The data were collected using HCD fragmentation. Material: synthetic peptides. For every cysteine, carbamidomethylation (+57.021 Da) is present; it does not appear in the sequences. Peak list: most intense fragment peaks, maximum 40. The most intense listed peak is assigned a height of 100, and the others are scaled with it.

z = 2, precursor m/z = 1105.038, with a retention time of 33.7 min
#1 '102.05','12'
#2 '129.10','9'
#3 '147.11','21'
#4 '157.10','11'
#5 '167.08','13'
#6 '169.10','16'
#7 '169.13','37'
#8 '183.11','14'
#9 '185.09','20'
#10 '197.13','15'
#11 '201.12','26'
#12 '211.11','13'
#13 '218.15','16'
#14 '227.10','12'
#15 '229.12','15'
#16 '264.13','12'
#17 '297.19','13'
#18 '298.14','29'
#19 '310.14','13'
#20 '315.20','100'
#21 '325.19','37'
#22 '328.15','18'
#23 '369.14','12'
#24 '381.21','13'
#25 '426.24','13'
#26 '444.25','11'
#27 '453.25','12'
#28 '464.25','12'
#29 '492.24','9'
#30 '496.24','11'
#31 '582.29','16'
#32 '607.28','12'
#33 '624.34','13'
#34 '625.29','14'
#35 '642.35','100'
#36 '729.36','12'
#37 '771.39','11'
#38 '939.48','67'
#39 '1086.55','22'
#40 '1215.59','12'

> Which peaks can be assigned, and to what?
147.11 [y1 +K], 218.15 [y2 +A], 315.20 [y3 +P], 444.25 [y4 +E], 642.35 [y6 +PT], 771.39 [y7 +E], 939.48 [y9 +PA], 1086.55 [y10 +F], 1215.59 [y11 +E], 229.12 [b2 +EV], 129.10 [y1-H2O], 297.19 [y3-H2O], 426.24 [y4-H2O], 624.34 [y6-H2O], 211.11 [b2-H2O], 102.05 [a1], 201.12 [a2], 157.10 [internal-PS-CO], 167.08 [internal-PS-H2O], 169.10 [internal-PA], 169.13 [internal-PV-CO], 185.09 [internal-PS], 197.13 [internal-PV], 227.10 [internal-EP], 298.14 [internal-PAE], 310.14 [internal-EPT-H2O], 325.19 [internal-PVQ], 328.15 [internal-EPT], 381.21 [internal-PSPV], 453.25 [internal-PVQQ], 496.24 [internal-PAEPT], 582.29 [internal-PVQQE], 625.29 [internal-PAEPTE], 729.36 [internal-PVQQEF]

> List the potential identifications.
EVEPSPVQQEFPAEPTEPAK
Confidence: 0.99